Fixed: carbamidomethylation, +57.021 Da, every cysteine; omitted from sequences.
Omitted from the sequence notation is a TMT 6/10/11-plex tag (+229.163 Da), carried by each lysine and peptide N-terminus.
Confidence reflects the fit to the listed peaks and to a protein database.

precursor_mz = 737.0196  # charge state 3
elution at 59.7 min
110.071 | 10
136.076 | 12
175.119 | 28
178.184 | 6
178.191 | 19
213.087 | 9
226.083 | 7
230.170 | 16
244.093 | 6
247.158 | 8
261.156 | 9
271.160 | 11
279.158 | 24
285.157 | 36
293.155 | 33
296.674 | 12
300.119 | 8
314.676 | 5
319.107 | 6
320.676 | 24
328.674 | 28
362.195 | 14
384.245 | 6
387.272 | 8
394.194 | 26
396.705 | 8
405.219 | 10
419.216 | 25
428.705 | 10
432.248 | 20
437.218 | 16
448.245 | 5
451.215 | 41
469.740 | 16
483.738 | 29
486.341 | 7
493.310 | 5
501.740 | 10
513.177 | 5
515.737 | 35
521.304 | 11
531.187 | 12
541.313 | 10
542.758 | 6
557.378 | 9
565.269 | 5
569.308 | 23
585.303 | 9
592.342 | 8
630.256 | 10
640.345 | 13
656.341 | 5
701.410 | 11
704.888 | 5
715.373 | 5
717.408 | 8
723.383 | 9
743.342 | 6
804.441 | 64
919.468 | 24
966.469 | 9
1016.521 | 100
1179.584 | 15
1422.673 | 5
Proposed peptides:
  MAHAM(ox)NEYPDSCAVLVR	85%
  M(ox)AHAMNEYPDSCAVLVR	10%
Modified residues: oxidation on M5 | Molecular formula: C90[13C]4H150N25[15N]O29S3 | Calculated mass: 2208.0329 Da | Mass error: +1.9 ppm | Backbone bonds with an ion: 14 of 16 | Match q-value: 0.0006 | From protein: Methylthioribulose-1-phosphate dehydratase (APIP, Q96GX9) | Location: 177-193 | Organism: Homo sapiens | Residues the ladder does not order: M1-A2, L15-V16
Assigned peaks (first sequence):
immonium H	110.071
immonium Y	136.076
y1	175.119
PD internal	213.087
NE-18 internal	226.083
intact tag	230.170
NE internal	244.093
b3^2+	285.157
PDS internal	300.119
SCA internal	319.107
b4^2+	320.676
y3	387.272
b5^2+	394.194
b2	432.248
b6^2+	451.215
y4	486.341
b7^2+	515.737
PDSCA internal	531.187
a3	541.313
y5	557.378
b3	569.308
PDSCAV internal	630.256
b4	640.345
y6	717.408
b5-64	723.383
y7	804.441
y8	919.468
b7-64	966.469
y9	1016.521
y10	1179.584
y12	1422.673

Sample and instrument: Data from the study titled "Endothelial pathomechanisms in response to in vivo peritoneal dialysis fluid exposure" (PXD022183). The sample originates from Homo sapiens. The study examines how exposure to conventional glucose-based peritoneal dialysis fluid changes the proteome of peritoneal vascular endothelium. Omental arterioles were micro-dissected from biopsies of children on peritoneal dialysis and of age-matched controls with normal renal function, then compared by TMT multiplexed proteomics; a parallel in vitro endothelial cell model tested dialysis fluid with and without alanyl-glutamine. The digest was prepared with trypsin. Mass spectrometer: Q Exactive. Fragmentation method: HCD.